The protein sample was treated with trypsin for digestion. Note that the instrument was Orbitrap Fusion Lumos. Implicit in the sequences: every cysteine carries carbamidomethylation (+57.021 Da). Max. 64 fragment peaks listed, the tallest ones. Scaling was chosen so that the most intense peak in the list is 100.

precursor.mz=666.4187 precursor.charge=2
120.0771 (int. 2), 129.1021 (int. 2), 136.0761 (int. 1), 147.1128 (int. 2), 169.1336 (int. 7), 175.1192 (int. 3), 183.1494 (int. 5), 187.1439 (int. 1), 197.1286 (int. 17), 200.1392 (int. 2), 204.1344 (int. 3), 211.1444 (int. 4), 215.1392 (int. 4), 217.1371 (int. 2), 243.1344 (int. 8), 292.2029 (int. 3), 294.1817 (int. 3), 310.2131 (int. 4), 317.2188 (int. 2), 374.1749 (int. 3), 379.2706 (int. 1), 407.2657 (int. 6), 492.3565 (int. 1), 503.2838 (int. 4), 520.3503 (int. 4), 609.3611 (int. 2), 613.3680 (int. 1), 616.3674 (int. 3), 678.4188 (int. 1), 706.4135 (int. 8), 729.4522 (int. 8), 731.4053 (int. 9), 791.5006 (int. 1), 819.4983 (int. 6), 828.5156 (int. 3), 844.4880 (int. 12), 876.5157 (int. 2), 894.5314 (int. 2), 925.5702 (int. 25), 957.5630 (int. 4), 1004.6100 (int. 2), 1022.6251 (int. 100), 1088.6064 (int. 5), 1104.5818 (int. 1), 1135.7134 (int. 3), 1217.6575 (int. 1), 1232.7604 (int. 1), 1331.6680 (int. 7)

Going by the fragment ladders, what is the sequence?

From precursor m/z 666.4187 and charge 2+, the neutral mass comes to 1330.823 Da.

The y series goes from the C-terminus, and its starting value is water plus a proton (19.018):
y1 147.1128: +128.0950 = K
y2 204.1344: +57.0216 = G
y3 317.2188: +113.0844 = L/I
y? 503.2838: +186.0650 = a gap that may be W, or A + D, or E + G (this step gives no order)
y? 616.3674: +113.0836 = L/I
y? 729.4522: +113.0848 = L/I
y? 828.5156: +99.0634 = V
y? 925.5702: +97.0546 = P
y? 1022.6251: +97.0549 = P
y? 1135.7134: +113.0883 = L/I
y? 1232.7604: +97.0470 = P
Intact peptide (MH+) less the final y ion: 99.07 = V

b ions read from the N-terminal end; the starting point is a proton (1.007):
b2 197.1286: +196.1213 = a gap that may be P + V (this step gives no order)
b3 310.2131: +113.0845 = L/I
b4 407.2657: +97.0526 = P

Putting the steps together: VPLPPVLL[186.0650 Da]LGK. This is not a full sequence. Leu and Ile weigh the same, so both are written L.

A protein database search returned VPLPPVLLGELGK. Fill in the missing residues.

- GE: calculated 186.064, observed 186.0650
Peptide mass: 1330.822 Da (calculated).

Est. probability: 99%
Fragment annotation: y10 (1022.6251), y9 (925.5702), b2 (197.1286), y7 (729.4522), internal EL (243.1344), a2 (169.1336), b4 (407.2657), internal PL-CO (183.1494), y5 (503.2838), b3 (310.2131), internal PL (211.1444), internal EL-CO (215.1392), internal PPVLL (520.3503), y11 (1135.7134), y6 (616.3674), y2 (204.1344), b3-H2O (292.2029), internal PPV (294.1817), y8 (828.5156), y3 (317.2188), internal PVLLGE (609.3611), y10-H2O (1004.6100), y1 (147.1128), y1-H2O (129.1021), a4 (379.2706), y12 (1232.7604)